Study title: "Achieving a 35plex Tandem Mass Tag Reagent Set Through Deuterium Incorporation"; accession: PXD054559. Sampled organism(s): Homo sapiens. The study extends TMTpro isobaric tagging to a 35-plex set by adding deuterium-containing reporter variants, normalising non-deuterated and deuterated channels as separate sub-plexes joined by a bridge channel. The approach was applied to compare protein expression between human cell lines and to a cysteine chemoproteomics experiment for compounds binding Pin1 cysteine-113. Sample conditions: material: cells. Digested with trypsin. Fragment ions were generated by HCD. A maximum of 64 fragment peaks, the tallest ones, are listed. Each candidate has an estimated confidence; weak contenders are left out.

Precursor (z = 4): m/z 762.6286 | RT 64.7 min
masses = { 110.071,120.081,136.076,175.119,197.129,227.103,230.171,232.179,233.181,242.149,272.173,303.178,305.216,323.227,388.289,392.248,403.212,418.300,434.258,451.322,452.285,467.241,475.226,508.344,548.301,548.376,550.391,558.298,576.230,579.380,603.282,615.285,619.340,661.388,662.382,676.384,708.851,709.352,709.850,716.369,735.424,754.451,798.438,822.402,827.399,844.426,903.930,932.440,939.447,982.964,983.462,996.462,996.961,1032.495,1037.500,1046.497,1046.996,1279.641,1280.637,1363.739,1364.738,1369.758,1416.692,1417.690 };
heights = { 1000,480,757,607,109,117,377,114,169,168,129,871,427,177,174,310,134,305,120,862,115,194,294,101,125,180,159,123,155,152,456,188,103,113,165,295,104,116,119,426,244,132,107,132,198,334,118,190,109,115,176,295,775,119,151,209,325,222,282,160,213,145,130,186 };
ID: (tmtpro)-FAC(cam)N(-nh3)GTVIEHPEYGEVIQLQGDQR - 35%
Observed mass: 3046.485 Da
Marked peaks: immonium H = 110.071; y2 = 303.178; immonium Y = 136.076; y1 = 175.119; immonium F = 120.081; y5 = 603.282; cleaved tag = 305.216; y6 = 716.369; y7 = 844.426; b15 2+ = 996.462; y4 = 475.226; b9 iso1 = 1280.637; b9 = 1279.641; y7-NH3 = 827.399; b10 iso1 = 1417.690; internal PEYGE = 576.230; b7 = 1037.500; b10 = 1416.692; b10 2+ iso2 = 709.850; b10 2+ iso1 = 709.352; b1 = 452.285; b10 2+ = 708.851